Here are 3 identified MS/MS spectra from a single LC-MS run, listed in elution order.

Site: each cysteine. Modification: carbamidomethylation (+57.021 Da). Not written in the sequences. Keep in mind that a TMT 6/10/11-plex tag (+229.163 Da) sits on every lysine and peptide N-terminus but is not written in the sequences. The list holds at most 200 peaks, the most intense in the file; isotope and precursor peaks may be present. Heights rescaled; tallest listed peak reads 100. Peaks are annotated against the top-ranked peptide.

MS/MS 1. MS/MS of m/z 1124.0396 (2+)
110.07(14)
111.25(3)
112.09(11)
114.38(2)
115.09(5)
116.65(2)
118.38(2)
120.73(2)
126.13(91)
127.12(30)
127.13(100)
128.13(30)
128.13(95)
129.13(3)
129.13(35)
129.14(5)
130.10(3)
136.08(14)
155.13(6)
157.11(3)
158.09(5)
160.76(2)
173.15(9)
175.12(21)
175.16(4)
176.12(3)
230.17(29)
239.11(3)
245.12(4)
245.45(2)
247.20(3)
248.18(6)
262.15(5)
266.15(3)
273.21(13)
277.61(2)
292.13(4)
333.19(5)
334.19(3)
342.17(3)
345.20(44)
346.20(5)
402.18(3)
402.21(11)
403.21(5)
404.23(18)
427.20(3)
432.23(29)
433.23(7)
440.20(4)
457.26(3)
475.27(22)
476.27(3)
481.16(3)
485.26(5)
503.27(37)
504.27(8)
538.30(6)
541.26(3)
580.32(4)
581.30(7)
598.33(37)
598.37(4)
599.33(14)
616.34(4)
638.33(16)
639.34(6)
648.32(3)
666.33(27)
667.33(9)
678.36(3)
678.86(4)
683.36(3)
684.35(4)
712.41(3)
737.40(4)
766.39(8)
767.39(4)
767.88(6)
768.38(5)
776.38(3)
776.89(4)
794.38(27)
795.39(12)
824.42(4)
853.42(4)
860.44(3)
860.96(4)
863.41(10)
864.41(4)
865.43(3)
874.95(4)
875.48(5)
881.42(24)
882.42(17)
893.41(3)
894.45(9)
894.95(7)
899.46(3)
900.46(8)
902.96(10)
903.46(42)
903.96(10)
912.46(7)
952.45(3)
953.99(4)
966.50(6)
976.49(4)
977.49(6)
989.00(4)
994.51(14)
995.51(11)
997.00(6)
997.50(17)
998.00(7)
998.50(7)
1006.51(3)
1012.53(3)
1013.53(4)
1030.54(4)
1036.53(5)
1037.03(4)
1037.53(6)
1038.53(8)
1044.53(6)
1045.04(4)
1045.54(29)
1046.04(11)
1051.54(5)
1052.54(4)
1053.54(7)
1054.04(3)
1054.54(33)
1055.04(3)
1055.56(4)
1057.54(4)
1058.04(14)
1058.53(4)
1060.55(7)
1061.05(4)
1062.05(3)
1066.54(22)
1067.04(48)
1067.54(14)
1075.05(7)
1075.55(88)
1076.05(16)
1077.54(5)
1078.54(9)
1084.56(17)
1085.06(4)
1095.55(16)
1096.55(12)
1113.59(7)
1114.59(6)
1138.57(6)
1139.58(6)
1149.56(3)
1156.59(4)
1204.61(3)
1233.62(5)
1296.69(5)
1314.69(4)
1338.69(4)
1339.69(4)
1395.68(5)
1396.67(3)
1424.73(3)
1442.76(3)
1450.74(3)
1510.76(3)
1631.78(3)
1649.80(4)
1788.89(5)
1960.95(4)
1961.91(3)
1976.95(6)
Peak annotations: y1 at 175.12, y2 at 262.15, y3 at 333.19, b1 at 345.20, b2 at 432.23, b3 at 503.27, b4 at 666.33, b5 at 794.38, b6 at 881.42, b7 at 994.51, b8 at 1095.55, b10 at 1395.68, b11 2+ at 776.38, y1-H2O at 157.11, y1-NH3 at 158.09, y2-NH3 at 245.12, y4-H3PO4 at 402.21, y6-H3PO4 at 598.33, y12-H3PO4 2+ at 678.36, y16-H3PO4 2+ at 902.96, b3-H2O at 485.26, b4-H2O at 648.32, b6-H2O at 863.41, b7-H2O at 976.49, b8-H2O at 1077.54, b11-NH3 2+ at 767.88, a2 at 404.23, a3 at 475.27, a4 at 638.33, a5 at 766.39, a6 at 853.42, a7 at 966.50, precursor-H3PO4 2+ at 1075.05, internal TH at 239.11, internal YQ at 292.13, internal THY at 402.18, Imm-H at 110.07, Imm-R-NH3 at 112.09, Imm-Y at 136.08, intact tag at 230.17, reporter at 126.13, reporter at 127.12, reporter at 127.13, reporter at 128.13, reporter at 128.13, reporter at 129.13, reporter at 129.13, reporter at 129.14, y1 isotope at 176.12, b1 isotope at 346.20, y4-H3PO4 isotope at 403.21, b2 isotope at 433.23, a3 isotope at 476.27, b3 isotope at 504.27, y6-H3PO4 isotope at 599.33, a4 isotope at 639.34, b4 isotope at 667.33, y12-H3PO4 2+ isotope at 678.86, a5 isotope at 767.39, b11-NH3 2+ isotope at 768.38, b5 isotope at 795.39, b6-H2O isotope at 864.41, b6 isotope at 882.42, b7 isotope at 995.51, b8 isotope at 1096.55, b10 isotope at 1396.67
Proposed peptide: DSAYQSITHYRPVS[+79.9663]ASR
Assignment confidence: confident
Modifications: phosphorylation on S14
Molecular formula: C91[13C]4H149N27[15N]O33P
Neutral mass: 2246.065 Da

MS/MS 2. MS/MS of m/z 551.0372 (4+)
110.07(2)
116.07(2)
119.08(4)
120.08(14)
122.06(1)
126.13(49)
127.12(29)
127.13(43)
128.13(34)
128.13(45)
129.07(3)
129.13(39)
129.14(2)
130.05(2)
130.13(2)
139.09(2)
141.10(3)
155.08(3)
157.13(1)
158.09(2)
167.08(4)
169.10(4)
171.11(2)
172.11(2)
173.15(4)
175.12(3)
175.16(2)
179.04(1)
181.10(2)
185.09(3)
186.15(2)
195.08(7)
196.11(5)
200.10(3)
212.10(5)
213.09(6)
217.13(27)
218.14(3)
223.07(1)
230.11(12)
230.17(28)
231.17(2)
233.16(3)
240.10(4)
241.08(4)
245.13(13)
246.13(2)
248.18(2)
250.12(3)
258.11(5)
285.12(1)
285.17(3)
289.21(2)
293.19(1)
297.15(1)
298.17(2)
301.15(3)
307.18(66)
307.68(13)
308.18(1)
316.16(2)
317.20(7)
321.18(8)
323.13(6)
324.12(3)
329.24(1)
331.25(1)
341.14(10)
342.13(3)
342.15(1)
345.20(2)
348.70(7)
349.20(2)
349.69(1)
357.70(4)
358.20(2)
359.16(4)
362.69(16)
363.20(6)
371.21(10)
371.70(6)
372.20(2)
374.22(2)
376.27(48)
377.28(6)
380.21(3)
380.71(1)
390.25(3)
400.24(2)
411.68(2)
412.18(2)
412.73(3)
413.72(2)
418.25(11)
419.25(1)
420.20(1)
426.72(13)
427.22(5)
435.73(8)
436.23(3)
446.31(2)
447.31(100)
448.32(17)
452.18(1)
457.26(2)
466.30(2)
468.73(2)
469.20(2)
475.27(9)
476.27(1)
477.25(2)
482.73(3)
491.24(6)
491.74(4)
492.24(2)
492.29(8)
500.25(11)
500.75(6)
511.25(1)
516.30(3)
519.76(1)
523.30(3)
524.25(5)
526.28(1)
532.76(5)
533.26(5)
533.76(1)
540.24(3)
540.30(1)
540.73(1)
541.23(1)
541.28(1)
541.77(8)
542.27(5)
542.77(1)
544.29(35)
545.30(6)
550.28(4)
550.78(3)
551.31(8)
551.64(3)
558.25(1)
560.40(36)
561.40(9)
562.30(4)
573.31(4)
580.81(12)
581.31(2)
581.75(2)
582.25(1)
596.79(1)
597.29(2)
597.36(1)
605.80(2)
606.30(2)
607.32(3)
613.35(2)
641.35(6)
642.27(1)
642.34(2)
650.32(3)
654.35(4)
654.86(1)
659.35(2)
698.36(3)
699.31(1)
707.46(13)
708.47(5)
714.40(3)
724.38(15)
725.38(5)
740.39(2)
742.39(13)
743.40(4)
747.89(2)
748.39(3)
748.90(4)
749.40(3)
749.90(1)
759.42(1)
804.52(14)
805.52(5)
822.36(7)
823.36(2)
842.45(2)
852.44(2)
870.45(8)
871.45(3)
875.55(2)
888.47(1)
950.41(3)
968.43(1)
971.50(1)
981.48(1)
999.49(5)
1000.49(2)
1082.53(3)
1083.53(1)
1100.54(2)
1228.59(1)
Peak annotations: y1 at 376.27, y2 at 447.31, y3 at 560.40, y4 at 707.46, y5 at 804.52, y6 at 875.55, b1 at 317.20, b2 at 418.25, b3 at 475.27, b4 at 642.27, b7 at 968.43, b2-H2O at 400.24, b3-H2O at 457.26, b4-H3PO4 at 544.29, b5-H3PO4 at 641.35, b6-H3PO4 at 742.39, b6-H2O at 822.36, b7-H3PO4 at 870.45, b7-H2O at 950.41, b8-H3PO4 at 999.49, b9-H3PO4 at 1100.54, b10-H3PO4 at 1228.59, a1 at 289.21, a2 at 390.25, internal AP-CO at 141.10, internal AP at 169.10, internal QA-CO at 172.11, internal QA at 200.10, internal TQ-H2O at 212.10, internal PF-CO at 217.13, internal TQ at 230.11, internal QE-H2O at 240.10, internal PF at 245.13, internal QE at 258.11, internal QAP at 297.15, internal TQA at 301.15, internal APF at 316.16, internal TQE-H2O at 341.14, internal TQE at 359.16, Imm-F at 120.08, intact tag at 230.17, reporter at 126.13, reporter at 127.12, reporter at 127.13, reporter at 128.13, reporter at 128.13, reporter at 129.13, reporter at 129.14, reporter at 130.13, internal PF-CO isotope at 218.14, intact tag isotope at 231.17, internal PF isotope at 246.13, internal TQE-H2O isotope at 342.15, y1 isotope at 377.28, b2 isotope at 419.25, y2 isotope at 448.32, b3 isotope at 476.27, b4-H3PO4 isotope at 545.30, y3 isotope at 561.40, b5-H3PO4 isotope at 642.34, y4 isotope at 708.47, b6-H3PO4 isotope at 743.40, y5 isotope at 805.52, b6-H2O isotope at 823.36, b7-H3PO4 isotope at 871.45, b8-H3PO4 isotope at 1000.49
Proposed peptide: STGS[+79.9663]PTQETQAPFIAK
Assignment confidence: confident
Modifications: phosphorylation on S4
Molecular formula: C88[13C]8H156N21[15N]2O33P
Neutral mass: 2200.120 Da

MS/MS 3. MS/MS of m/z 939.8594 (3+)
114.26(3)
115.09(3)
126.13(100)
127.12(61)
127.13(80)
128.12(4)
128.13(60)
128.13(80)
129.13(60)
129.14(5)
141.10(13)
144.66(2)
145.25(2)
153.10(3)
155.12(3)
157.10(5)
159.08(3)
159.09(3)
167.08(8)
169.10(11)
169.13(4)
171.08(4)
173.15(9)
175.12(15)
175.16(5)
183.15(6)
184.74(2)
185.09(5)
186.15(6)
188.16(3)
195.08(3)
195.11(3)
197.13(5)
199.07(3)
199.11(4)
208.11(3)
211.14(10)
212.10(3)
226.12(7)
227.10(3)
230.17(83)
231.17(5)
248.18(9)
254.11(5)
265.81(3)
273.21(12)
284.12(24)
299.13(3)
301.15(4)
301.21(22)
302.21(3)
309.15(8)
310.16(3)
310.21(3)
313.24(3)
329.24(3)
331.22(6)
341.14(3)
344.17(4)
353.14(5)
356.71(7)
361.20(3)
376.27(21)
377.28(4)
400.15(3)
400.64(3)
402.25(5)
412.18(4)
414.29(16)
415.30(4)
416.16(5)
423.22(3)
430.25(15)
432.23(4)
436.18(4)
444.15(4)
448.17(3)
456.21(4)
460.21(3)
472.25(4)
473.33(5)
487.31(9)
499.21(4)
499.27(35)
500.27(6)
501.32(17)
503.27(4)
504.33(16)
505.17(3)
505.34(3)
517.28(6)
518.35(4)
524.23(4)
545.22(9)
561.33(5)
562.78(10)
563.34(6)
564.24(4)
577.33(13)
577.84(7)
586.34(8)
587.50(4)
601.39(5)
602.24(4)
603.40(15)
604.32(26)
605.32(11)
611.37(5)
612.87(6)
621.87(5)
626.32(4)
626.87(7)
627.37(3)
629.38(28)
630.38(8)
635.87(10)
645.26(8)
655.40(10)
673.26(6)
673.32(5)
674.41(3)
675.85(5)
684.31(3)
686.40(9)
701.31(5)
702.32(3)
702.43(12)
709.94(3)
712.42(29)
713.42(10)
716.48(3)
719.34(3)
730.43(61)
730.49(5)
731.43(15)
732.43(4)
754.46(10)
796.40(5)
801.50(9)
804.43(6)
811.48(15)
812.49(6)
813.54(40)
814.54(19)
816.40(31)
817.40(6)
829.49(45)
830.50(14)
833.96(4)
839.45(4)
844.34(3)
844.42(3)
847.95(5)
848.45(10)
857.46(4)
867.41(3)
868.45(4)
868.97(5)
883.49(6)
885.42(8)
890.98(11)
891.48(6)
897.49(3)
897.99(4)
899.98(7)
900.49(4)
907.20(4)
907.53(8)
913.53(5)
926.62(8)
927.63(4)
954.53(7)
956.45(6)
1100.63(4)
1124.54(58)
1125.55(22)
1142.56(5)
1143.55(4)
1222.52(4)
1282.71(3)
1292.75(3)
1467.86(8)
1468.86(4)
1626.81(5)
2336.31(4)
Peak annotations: y1 at 376.27, y2 at 504.33, y3 at 603.40, y4 at 716.48, y5 at 813.54, y6 at 926.62, y11 at 1467.86, b1 at 301.21, b2 at 430.25, b7 2+ at 626.32, b8 2+ at 675.85, y2-NH3 at 487.31, y9-NH3 2+ at 612.87, b3-H3PO4 at 499.27, b6-H3PO4 at 796.40, b7-H3PO4 2+ at 577.33, b8-H3PO4 2+ at 626.87, b11-H3PO4 2+ at 804.43, b11-H2O 2+ at 844.42, b12-H3PO4 2+ at 847.95, b13-H3PO4 2+ at 897.49, a1 at 273.21, a2 at 402.25, precursor-H3PO4 3+ at 907.20, internal VLP at 310.21, internal PAEK at 655.40, internal PAEKV at 754.46, intact tag at 230.17, reporter at 126.13, reporter at 127.12, reporter at 127.13, reporter at 128.12, reporter at 128.13, reporter at 128.13, reporter at 129.13, reporter at 129.14, intact tag isotope at 231.17, b1 isotope at 302.21, y1 isotope at 377.28, b3-H3PO4 isotope at 500.27, y2 isotope at 505.34, b7-H3PO4 2+ isotope at 577.84, b8-H3PO4 2+ isotope at 627.37, y5 isotope at 814.54, b12-H3PO4 2+ isotope at 848.45, b13-H3PO4 2+ isotope at 897.99, precursor-H3PO4 3+ isotope at 907.53, y6 isotope at 927.63, y11 isotope at 1468.86
Proposed peptide: AES[+79.9663]PAEKVPEESVLPLVQK
Assignment confidence: confident
Modifications: phosphorylation on S3
Molecular formula: C115[13C]12H213N25[15N]3O40P
Neutral mass: 2816.556 Da

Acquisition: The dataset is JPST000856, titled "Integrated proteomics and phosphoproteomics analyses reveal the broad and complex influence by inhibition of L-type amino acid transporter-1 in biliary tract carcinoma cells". The sample analysed here came from Homo sapiens. Sample details: strain: HuCCT1; material: biliary tract cancer cells; extract: IMAC phosphopeptide enrichment. The peptides result from digestion with trypsin. The peptides were measured on Q Exactive.